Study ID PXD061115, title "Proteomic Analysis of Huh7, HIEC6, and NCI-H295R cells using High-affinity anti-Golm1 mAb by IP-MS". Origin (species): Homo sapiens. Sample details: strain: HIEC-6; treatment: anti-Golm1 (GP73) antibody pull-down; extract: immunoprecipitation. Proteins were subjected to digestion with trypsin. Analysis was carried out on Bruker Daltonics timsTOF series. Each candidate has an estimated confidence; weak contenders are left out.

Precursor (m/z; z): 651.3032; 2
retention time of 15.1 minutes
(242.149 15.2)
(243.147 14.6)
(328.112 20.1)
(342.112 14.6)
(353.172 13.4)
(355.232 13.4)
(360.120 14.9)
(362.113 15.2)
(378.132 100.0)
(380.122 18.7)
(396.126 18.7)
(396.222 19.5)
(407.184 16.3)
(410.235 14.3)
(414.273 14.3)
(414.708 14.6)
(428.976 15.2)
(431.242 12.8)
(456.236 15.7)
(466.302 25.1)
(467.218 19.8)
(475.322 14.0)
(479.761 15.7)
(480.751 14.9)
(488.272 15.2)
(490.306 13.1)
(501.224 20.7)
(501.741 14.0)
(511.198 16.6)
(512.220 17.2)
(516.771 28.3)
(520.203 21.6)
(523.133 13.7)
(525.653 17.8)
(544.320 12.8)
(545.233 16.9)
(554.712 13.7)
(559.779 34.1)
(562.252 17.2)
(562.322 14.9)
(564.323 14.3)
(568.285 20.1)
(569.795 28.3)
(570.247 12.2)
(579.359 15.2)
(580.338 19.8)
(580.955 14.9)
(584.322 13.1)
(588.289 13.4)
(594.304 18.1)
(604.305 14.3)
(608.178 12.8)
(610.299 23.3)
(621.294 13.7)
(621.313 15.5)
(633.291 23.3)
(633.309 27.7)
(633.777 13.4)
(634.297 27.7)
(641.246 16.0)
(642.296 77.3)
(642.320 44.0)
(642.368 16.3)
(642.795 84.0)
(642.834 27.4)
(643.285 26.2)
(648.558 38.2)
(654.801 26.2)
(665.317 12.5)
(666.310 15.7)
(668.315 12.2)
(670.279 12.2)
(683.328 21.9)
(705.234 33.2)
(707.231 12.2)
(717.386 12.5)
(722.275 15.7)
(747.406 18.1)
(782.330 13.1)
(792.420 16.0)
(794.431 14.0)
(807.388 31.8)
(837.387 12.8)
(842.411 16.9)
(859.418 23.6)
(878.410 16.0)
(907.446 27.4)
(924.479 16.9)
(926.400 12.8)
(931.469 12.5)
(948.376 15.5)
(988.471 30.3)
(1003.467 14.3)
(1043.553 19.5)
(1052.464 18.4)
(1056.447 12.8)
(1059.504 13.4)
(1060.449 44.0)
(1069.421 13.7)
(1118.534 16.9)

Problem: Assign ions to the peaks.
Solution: 378.132 -> y3 +PDM(ox), 608.178 -> y5 +DD, 705.234 -> y6 +P, 1060.449 -> y9 +LKN, 242.149 -> b2 +QI, 355.232 -> b3 +L, 924.479 -> b8, 360.120 -> y3-H2O, 466.302 -> b4-NH3, 579.359 -> b5-H2O, 580.338 -> b5-NH3, 792.420 -> b7-NH3, 396.222 -> b7-H2O++, 907.446 -> b8-NH3, 1118.534 -> b10-H2O, 559.779 -> b10-H2O++, 642.296 -> precursor-H2O++, 642.795 -> precursor-NH3++, 328.112 -> int(PDD)

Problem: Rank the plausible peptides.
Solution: QILKNPDDPDM(ox) (confidence 98%)

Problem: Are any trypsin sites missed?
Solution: 1, after K4.

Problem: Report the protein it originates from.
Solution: Filaggrin (FLG, P20930), residues 43 to 53.

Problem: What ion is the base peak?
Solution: m/z 378.132 is due to y3, that is, the last 3 residues (PDM), charge 1+.

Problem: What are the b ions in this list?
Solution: b2, b3 and b8.